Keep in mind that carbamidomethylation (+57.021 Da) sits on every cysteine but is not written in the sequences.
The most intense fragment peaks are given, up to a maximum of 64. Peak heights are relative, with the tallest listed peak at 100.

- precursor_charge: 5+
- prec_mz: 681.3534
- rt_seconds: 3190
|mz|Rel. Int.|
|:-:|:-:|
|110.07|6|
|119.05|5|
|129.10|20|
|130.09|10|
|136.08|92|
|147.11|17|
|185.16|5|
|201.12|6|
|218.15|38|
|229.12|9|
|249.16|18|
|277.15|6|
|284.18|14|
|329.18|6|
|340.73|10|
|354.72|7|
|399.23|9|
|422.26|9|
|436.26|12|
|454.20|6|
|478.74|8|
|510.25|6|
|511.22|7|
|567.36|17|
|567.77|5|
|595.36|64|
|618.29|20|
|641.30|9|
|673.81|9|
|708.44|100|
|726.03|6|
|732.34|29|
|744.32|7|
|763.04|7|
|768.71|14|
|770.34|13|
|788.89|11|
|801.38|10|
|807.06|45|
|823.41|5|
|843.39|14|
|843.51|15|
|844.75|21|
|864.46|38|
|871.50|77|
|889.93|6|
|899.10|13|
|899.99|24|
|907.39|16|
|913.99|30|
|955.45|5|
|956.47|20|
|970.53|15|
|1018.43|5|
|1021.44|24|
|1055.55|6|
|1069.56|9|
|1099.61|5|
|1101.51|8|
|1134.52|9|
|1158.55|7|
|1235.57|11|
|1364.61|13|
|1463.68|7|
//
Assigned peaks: 110.07 is H immonium, 129.10 is y1-H2O, 130.09 is y1-NH3, 136.08 is Y immonium, 147.11 is y1, 201.12 is y2-NH3, 218.15 is y2, 229.12 is internal ID, 249.16 is internal IY-CO, 277.15 is internal IY, 329.18 is y3-H2O, 354.72 is b6²⁺, 399.23 is b3, 436.26 is b7²⁺, 454.20 is y7²⁺, 510.25 is y4, 511.22 is y8²⁺, 567.36 is a5, 567.77 is y9²⁺, 595.36 is b5, 618.29 is y10²⁺, 641.30 is y5, 673.81 is y11-H2O²⁺, 708.44 is b6, 726.03 is y18³⁺, 732.34 is y12²⁺, 768.71 is y19³⁺, 770.34 is y6, 788.89 is y13²⁺, 807.06 is y20³⁺, 843.51 is a7, 844.75 is y21³⁺, 864.46 is b14²⁺, 871.50 is b7, 899.10 is y22³⁺, 907.39 is y7, 913.99 is b15²⁺, 970.53 is b16²⁺, 1021.44 is y8, 1099.61 is b9, 1134.52 is y9, 1235.57 is y10, 1364.61 is y11, 1463.68 is y12
First choice: LERPVIYIDQTRENVLVETLNHEMYEAK
How sure: very high
Modified residues: none; Elemental formula: C150H240N40O48S; Theoretical neutral mass: 3401.7289 Da; Mass error: +0.5 ppm; Share of listed intensity explained: 83%; Backbone bonds with an ion: 20 of 27; Protein match: Amine oxidase [flavin-containing] B (MAOB, P27338); Position in protein: 231-258; Neutral mass: 3401.731 Da; Residues whose order the peaks leave open: L1-R3, P4-V5, T11-N14, Y25-E26

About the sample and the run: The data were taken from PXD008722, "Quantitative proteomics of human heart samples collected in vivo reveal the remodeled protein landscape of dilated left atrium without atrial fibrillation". Taxon: Homo sapiens. Recorded for this sample: material: right atrium biopsy; clinical group: mitral valve regurgitation; fraction: 8. Proteolysis was carried out with trypsin. Measured on Q Exactive (HCD).